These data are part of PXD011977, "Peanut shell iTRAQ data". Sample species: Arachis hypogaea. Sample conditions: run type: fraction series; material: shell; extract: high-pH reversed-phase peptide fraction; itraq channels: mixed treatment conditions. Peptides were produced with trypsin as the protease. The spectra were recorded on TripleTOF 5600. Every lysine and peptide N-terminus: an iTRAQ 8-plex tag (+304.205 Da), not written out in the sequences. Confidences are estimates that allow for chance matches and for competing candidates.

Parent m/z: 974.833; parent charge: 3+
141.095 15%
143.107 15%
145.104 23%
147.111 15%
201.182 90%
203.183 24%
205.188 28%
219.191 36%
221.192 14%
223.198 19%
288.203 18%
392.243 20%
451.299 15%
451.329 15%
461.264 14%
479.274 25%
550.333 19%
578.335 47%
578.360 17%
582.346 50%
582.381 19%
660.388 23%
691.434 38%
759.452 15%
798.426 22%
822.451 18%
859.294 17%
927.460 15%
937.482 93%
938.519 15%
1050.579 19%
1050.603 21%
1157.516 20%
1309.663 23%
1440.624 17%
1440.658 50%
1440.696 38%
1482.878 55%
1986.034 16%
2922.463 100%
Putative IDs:
1. SSVLMDIKPWDDETDMK	confident
Elemental formula: C107[13C]21H208N29[15N]3O40S2
Precursor neutral mass: 2921.477 Da
Order not shown by the fragments: P9-W10, T14-D15, M16-K17
Identified fragments: 392.243 b1; 461.264 b2-H2O; 479.274 b2; 578.335 b3; 582.346 y2; 691.434 b4; 798.426 y4; 822.451 b5; 927.460 y5; 937.482 b6; 1050.579 b7; 1157.516 y7; 1440.658 y9; 1482.878 b8; 1986.034 y11